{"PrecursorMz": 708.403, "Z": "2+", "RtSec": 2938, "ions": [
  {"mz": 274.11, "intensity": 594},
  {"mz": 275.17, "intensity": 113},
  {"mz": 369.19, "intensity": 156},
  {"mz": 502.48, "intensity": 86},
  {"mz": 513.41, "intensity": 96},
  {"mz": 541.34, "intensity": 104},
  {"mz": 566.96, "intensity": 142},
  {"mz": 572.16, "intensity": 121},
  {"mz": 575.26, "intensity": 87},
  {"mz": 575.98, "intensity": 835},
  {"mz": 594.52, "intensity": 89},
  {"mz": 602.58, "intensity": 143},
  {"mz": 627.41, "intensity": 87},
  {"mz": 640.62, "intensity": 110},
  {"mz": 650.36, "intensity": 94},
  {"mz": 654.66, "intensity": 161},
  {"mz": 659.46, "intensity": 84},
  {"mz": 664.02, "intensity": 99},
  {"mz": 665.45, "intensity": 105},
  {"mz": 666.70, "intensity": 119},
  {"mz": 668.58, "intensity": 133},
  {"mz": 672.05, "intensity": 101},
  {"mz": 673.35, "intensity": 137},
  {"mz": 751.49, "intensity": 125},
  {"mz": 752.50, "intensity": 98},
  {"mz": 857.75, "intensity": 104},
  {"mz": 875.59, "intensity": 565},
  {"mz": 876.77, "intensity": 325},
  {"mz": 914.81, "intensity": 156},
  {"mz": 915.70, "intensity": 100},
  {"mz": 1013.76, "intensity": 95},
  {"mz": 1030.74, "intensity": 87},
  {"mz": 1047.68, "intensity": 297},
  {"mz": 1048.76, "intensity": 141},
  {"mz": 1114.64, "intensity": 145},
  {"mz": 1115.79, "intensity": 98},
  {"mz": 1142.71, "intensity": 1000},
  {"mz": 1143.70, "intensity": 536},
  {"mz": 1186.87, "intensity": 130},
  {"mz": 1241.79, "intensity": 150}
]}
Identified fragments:
m/z 1142.71: b9
m/z 274.11: y2
m/z 875.59: y7
m/z 1143.70: b9 isotope
m/z 876.77: y7 isotope
m/z 1047.68: y8
m/z 1241.79: b10
m/z 602.58: y9++
m/z 1048.76: y8 isotope
m/z 751.49: b6
m/z 665.45: y5
m/z 541.34: b4
m/z 513.41: a4
m/z 1013.76: b8
m/z 502.48: y4
What it could be:
1) VLRD(cam)PIYVEVR 90%
Modified residues: carbamidomethylation on D4; Bond coverage: 8 of 10; Stretches of unproven order: V1-L2, P5-I6

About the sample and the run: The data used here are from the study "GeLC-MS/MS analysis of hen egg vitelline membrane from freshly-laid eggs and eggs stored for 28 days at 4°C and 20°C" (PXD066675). organism=Gallus gallus. Sample details: strain: Lohmann Tradition laying hens; material: egg vitelline membrane; time: 28 days storage; treatment: storage at 20 °C. The digesting enzyme was trypsin. For these measurements the instrument was LTQ Orbitrap Velos. Low-resolution MS/MS; allow 0.5 m/z on fragment masses.